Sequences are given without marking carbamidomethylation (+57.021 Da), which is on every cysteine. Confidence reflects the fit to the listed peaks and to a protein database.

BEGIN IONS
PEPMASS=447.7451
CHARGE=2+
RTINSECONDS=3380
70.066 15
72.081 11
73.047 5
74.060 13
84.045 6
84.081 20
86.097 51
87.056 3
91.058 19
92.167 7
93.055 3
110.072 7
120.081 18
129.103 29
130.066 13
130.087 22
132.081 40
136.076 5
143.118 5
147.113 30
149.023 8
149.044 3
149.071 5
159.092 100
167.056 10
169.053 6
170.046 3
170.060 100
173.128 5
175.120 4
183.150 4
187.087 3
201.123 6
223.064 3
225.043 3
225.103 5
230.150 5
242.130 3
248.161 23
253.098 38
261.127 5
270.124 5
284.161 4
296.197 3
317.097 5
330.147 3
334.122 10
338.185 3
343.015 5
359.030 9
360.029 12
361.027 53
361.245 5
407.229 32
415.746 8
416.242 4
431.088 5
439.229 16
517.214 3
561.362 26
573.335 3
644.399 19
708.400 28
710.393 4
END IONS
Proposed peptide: WM[Oxidation]LSLTK, almost certain, 99%
Formula: C41H67N9O11S
Calculated monoisotopic mass: 893.4681 Da
Precursor error: +8.5 ppm
Backbone bonds with an ion: 5 of 6
Protein: 2',3'-cyclic-nucleotide 3'-phosphodiesterase (Cnp, P16330)
Protein positions: 379-385
Order taken from the database: L3-S4
Peak identities:
74.060 → imm T
84.081 → imm K-NH3
86.097 → imm L/I
129.103 → y(1)-H2O+
130.087 → y(1)-NH3+
147.113 → y(1)+
159.092 → imm W
230.150 → y(2)-H2O+
248.161 → y(2)+
270.124 → b(2)-CH4SO+
334.122 → b(2)+
361.245 → y(3)+
415.746 → p-CH4SO++
439.229 → p-NH3++
561.362 → y(5)+
644.399 → y(6)-CH4SO+
708.400 → y(6)+

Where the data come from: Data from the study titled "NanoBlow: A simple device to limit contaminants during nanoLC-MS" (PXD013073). In terms of species, the sample is from Mus musculus. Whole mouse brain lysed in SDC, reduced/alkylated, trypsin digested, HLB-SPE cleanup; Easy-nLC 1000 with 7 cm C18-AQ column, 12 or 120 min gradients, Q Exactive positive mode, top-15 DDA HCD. Conditions of this sample: material: brain tryptic digest; dose: 100 ng peptide injected. The proteins underwent trypsin digestion. Note that the data were acquired on Q Exactive with HCD fragmentation.